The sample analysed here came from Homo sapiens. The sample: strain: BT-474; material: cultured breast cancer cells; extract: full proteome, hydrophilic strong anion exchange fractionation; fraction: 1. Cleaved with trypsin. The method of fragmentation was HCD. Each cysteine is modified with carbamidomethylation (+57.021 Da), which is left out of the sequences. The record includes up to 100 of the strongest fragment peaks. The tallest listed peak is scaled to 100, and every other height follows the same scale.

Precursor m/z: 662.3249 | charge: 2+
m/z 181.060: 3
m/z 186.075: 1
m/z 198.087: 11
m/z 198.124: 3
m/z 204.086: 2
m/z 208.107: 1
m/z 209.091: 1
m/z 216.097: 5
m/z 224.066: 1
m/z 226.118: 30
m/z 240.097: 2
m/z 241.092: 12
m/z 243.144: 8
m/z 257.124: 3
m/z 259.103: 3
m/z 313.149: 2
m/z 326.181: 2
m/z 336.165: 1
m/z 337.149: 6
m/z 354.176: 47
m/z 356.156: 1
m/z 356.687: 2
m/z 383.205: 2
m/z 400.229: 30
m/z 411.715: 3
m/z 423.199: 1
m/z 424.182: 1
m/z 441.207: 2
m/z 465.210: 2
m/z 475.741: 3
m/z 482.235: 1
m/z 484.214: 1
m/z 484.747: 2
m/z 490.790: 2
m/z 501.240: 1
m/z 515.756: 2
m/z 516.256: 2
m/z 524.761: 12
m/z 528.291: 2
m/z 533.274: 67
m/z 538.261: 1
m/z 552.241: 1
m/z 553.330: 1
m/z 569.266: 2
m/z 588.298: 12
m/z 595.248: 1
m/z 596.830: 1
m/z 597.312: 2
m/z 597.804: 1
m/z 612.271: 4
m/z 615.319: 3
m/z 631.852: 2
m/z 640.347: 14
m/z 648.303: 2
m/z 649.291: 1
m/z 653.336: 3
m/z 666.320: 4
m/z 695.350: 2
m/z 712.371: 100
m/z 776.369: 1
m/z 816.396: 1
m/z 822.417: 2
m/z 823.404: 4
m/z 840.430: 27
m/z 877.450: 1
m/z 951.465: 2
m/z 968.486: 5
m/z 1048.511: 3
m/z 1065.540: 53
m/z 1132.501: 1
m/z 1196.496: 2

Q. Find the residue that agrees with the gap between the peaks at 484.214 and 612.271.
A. Difference 128.057, in line with glutamine (Q) (residue mass 128.059).

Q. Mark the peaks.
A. 400.23 is y3; 528.29 is y4; 615.32 is y5; 712.37 is y6; 356.69 is y6 2+; 840.43 is y7; 968.49 is y8; 484.75 is y8 2+; 1065.54 is y9; 533.27 is y9 2+; 259.10 is b2; 356.16 is b3; 484.21 is b4; 612.27 is b5; 383.21 is y3-NH3; 695.35 is y6-NH3; 822.42 is y7-H2O; 823.40 is y7-NH3; 411.72 is y7-H2O 2+; 951.47 is y8-NH3; 475.74 is y8-H2O 2+; 1048.51 is y9-NH3; 524.76 is y9-NH3 2+; 588.30 is y10-H2O 2+; 241.09 is b2-H2O; 595.25 is b5-NH3; 1132.50 is b10-NH3; 198.09 is SQ-H2O internal; 198.12 is QP-CO internal; 216.10 is SQ internal; 226.12 is QP internal; 257.12 is QQ internal; 313.15 is QPS internal; 354.18 is QPQ internal; 441.21 is QQPS internal; 482.24 is QPQQ internal; 538.26 is PQQPS internal; 666.32 is PQQPSQ internal

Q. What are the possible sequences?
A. [Carbamyl]-SQPQQPSQPQR, 99%

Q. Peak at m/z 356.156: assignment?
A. Identity of m/z 356.156: b3 - the first 3 residues (SQP), charge 1+.

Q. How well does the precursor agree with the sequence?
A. The mass error is +1.9 ppm, as the calculated m/z is 662.3236.

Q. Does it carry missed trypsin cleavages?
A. Zero missed sites.

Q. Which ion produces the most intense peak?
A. The signal at m/z 712.371 is annotated y6: the last 6 residues (PSQPQR), charge 1+.